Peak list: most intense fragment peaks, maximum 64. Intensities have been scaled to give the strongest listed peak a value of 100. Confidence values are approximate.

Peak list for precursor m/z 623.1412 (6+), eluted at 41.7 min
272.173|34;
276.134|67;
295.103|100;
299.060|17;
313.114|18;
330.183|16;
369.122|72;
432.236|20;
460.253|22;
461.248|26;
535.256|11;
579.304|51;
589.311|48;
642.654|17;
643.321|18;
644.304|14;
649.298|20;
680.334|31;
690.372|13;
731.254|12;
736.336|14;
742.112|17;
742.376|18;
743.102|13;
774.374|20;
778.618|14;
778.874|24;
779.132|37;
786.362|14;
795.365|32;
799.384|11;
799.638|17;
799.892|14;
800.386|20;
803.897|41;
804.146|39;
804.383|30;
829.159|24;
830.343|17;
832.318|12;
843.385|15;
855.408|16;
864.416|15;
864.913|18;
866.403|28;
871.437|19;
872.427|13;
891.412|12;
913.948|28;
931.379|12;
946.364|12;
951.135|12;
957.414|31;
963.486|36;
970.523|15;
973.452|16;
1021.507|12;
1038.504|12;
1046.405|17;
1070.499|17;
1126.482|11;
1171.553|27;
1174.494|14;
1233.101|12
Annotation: y4 = 535.256 | y5 = 649.298 | y6 = 786.362 | y7 = 843.385 | y8 = 957.414 | y9 = 1070.499 | y10 = 1171.553 | y12^2 = 736.336 | y13^2 = 800.386 | y14^2 = 864.416 | y15^2 = 913.948 | y16^2 = 963.486 | y16^3 = 642.654 | b3 = 276.134 | y14-18^2 = 855.408 | y14^2 isotope = 864.913
Interpretation: GFAFVTFDDHDTVDKIVVQKYHTINGHNC[+57.0215]EVK
How sure: highly likely
Molecular formula: C167H249N45O51S
Calculated monoisotopic mass: 3732.7995 Da
Precursor mass error: +1.1 ppm
Bonds covered: 13 of 31
Source protein: Heterogeneous nuclear ribonucleoprotein A3 (HNRNPA3, P51991)
Position in protein: 168-199
Precursor neutral mass: 3732.804 Da

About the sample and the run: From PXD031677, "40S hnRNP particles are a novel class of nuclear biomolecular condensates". Taxon: Homo sapiens. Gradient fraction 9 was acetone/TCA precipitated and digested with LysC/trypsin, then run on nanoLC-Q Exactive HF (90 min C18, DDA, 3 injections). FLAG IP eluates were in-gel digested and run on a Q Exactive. The digestion used trypsin.